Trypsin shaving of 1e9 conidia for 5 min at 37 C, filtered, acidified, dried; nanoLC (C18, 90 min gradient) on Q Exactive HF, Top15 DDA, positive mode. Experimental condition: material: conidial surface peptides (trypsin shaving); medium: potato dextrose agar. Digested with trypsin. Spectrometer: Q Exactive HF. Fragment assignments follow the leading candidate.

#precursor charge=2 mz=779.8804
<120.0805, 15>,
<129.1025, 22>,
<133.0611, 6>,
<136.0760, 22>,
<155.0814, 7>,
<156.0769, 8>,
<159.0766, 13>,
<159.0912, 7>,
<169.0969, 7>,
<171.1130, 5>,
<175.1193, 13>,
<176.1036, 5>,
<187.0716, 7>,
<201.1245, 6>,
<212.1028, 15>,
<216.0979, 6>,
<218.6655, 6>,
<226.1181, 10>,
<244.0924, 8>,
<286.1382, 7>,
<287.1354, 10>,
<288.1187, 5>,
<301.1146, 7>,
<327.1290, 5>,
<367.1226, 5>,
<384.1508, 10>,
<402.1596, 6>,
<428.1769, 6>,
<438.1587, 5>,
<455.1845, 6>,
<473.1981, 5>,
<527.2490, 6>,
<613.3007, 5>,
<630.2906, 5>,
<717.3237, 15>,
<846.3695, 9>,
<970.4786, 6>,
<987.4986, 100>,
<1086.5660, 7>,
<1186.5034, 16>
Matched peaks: y1 (175.1193); y10 (987.4986); y11 (1086.5660); b2 (159.0766); b3 (287.1354); b4 (402.1596); b5 (473.1981); y10-NH3 (970.4786); b4-H2O (384.1508); b5-H2O (455.1845); internal PG (155.0814); internal AV (171.1130); internal DA (187.0716); internal GAS (216.0979); internal PGA (226.1181); internal QD (244.0924); internal DAV (286.1382); internal GQD (301.1146); W immonium (159.0912)
Best hit: TGQDAVPGASAAWTAR
Match probability: 90%
Alternatives: none found
Mods: none; Monoisotopic mass: 1557.7536 Da; Share of listed intensity explained: 55%; Cleavages seen: 6 of 15; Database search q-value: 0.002; Neutral mass: 1557.746 Da; Cleavage: one end was not made by the enzyme; Order not shown by the fragments: T1-G2, P7-A15